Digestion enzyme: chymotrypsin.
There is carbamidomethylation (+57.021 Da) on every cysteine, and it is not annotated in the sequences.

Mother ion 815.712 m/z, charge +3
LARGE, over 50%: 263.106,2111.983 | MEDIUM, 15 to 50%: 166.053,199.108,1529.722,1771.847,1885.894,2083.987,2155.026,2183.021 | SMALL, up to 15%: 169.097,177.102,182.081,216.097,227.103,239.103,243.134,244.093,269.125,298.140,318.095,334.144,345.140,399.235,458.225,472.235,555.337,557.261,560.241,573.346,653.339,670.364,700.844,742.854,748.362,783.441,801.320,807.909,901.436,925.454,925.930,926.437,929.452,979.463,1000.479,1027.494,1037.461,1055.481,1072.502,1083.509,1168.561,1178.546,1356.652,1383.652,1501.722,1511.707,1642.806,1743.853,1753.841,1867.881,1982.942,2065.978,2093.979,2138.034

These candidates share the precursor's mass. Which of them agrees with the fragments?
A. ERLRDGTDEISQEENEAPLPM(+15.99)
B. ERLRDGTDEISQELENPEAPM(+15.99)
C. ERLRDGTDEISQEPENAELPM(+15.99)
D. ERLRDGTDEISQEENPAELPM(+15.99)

It's B: ERLRDGTDEISQELENPEAPM(+15.99).

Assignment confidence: 99%
Matched peaks: y1 166.053; y2 263.106; y3 334.144; y5 560.241; b3 399.235; b4 555.337; b5 670.364; b8^2 472.235; b9 1072.502; b12^2 700.844; b13 1529.722; b14 1642.806; b15 1771.847; b16 1885.894; b17 1982.942; b18 2111.983; b19 2183.021; y2-CH4SO 199.108; b2-NH3 269.125; b5-NH3 653.339; b8-H2O 925.454; b8-NH3 926.437; b9-NH3 1055.481; b10-NH3 1168.561; b12-NH3 1383.652; b13-H2O 1511.707; b15-H2O 1753.841; b16-H2O 1867.881; b18-H2O 2093.979; b19-NH3^2 1083.509; a13 1501.722; a15 1743.853; a18 2083.987; a19 2155.026; int(AP) 169.097; int(SQ) 216.097; int(PE) 227.103; int(EI) 243.134; int(EN) 244.093; int(PEA) 298.140; int(SQE) 345.140; int(EISQ) 458.225